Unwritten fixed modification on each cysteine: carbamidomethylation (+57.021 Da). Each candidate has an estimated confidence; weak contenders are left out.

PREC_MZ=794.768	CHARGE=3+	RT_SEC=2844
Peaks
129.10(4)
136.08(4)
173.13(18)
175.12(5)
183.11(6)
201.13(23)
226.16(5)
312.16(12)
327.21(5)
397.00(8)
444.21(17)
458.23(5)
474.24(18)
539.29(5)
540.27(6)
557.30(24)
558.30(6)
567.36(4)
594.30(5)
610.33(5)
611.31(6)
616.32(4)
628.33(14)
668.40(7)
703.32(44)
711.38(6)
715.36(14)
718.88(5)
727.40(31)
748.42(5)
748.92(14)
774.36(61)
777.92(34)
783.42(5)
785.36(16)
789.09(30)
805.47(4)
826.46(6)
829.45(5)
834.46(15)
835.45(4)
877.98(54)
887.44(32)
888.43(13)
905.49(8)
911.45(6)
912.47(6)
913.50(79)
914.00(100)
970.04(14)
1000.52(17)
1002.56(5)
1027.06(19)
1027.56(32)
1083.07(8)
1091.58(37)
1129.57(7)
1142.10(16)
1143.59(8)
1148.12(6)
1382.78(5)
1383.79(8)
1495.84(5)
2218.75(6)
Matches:
1) VTENLASLTPKGLSPAMSPALQ[Deamidated]R (0.90)
Modified residues: deamidation on Q22; Formula: C103H176N28O34S; Explained intensity: 65%; Backbone bonds with an ion: 10 of 22; Source protein: Splicing factor ESS-2 homolog (ESS2, Q96DF8); Taxon: Homo sapiens; Observed mass: 2381.282 Da; Residues whose order the peaks leave open: P10-Q22
Fragment assignments:
- y18++ iso1, 914.00
- y18++, 913.50
- y17++, 877.98
- y21++, 1091.58
- y15++, 777.92
- y20++ iso1, 1027.56
- y14++, 727.40
- p-NH3+++, 789.09
- b5, 557.30
- b2, 201.13
- y20++, 1027.06
- a2, 173.13
- b4, 444.21
- y22++, 1142.10
- y16++, 834.46
- b6, 628.33
- y19++, 970.04
- b7, 715.36
- b3-H2O, 312.16
- y21-NH3++, 1083.07
- b5-NH3, 540.27
- b2-H2O, 183.11
- b6-NH3, 611.31
- b9-NH3, 912.47
- int. PK, 226.16
- y14-NH3++, 718.88
- b5-H2O, 539.29
- int. TPK, 327.21
- y1, 175.12
- int. TENL, 458.23
- b6-H2O, 610.33

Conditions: Species: Homo sapiens. Enzyme: trypsin. Peptides were fragmented with HCD.